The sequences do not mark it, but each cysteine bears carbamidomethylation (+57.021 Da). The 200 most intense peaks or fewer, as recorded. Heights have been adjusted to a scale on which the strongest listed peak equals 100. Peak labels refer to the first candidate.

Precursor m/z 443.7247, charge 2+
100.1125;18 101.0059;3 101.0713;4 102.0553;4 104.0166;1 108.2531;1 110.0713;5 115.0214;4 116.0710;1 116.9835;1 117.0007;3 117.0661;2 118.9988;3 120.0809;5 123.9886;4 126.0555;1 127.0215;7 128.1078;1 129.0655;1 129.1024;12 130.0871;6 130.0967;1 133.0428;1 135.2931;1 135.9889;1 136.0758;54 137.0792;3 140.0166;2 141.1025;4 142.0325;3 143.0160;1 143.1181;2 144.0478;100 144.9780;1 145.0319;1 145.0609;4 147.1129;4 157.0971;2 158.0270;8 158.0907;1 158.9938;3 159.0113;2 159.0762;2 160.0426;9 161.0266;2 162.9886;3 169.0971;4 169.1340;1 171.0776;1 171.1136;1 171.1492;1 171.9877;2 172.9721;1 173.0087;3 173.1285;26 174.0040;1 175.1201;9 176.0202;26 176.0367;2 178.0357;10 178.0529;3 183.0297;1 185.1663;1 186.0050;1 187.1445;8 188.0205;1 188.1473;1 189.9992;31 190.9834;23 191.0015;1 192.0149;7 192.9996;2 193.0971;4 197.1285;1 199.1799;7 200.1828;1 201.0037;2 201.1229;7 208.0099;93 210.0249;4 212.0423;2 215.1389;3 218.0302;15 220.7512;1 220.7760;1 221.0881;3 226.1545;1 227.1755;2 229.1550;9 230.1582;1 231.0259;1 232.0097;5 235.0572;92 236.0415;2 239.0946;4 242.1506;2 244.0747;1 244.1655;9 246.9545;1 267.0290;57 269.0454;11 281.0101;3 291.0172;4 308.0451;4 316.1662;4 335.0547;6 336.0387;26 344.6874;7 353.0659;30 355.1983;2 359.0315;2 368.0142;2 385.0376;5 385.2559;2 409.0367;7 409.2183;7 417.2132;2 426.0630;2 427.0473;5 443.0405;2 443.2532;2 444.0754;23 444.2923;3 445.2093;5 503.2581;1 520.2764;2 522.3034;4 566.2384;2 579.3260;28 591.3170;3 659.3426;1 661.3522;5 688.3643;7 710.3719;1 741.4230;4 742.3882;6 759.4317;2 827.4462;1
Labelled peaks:
ion	m/z
a2+	117.0661
imm Y	136.0758
imm Y isotope	137.0792
b2+	145.0609
y1-NH3+	158.0907
y1+	175.1201
y3+	409.2183
y4+	522.3034
y5+	579.3260
y6+	742.3882
Peptide call: SGYGLAYR - high
Monoisotopic mass: 885.4345 Da
Precursor error: +0.4 ppm
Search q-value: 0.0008
From protein: Protein delta homolog 1 (DLK1, P80370)
Protein positions: 260-267
Species: Homo sapiens
Stretches of unproven order: S1-G2, A6-Y7

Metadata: Proteins were digested with trypsin. The data come from Orbitrap Fusion. Multiply charged fragments may be listed at their singly charged m/z, since the data were charge-deconvoluted.